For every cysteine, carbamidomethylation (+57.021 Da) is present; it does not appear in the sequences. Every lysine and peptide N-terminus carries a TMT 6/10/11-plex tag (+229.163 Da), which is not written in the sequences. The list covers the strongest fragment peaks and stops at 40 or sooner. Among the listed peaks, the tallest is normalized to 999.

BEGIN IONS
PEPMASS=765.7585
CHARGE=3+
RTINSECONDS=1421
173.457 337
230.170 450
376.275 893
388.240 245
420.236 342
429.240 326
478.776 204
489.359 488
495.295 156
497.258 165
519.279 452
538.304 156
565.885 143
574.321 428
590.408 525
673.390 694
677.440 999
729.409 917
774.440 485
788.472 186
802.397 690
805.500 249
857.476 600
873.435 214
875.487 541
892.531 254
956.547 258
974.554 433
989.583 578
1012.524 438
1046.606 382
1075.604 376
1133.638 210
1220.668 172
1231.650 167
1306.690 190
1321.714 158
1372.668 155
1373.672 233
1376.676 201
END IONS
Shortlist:
1. ACLVTTVTSSGPSQSTIK, probability 0.99
PTMs: only the fixed ones
Bonds covered: 15 of 17
Protein match: WD repeat-containing protein 11 (WDR11, Q9BZH6)
Taxon: Homo sapiens
Measured neutral mass: 2294.254 Da
Order taken from the database: A1-L3
Peaks accounted for:
mz,ion
376.275,y1+
489.359,y2+
590.408,y3+
677.440,y4+
805.500,y5+
892.531,y6+
989.583,y7+
495.295,y7++
1046.606,y8+
1133.638,y9+
1220.668,y10+
1321.714,y11+
574.321,b3+
673.390,b4+
774.440,b5+
875.487,b6+
974.554,b7+
1075.604,b8+
1306.690,b11+
788.472,y5-NH3+
857.476,b6-H2O+
956.547,b7-H2O+
1231.650,b10-H2O+
230.170,whole tag
Further peaks fit a co-eluting peptide: SAMPADAPLCLR (2+, m/z 765.90): b2+ 388.240, b3+ 519.279, y6+ 729.409, b6+ 802.397, b7+ 873.435, y9+ 1012.524

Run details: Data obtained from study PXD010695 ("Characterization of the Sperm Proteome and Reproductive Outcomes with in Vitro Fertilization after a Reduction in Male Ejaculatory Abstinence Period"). Material from Homo sapiens was analysed. Recorded for this sample: material: sperm from semen; clinical group: normal. The digest was prepared with trypsin. The measurements used Orbitrap Fusion as the mass spectrometer and HCD for fragmentation.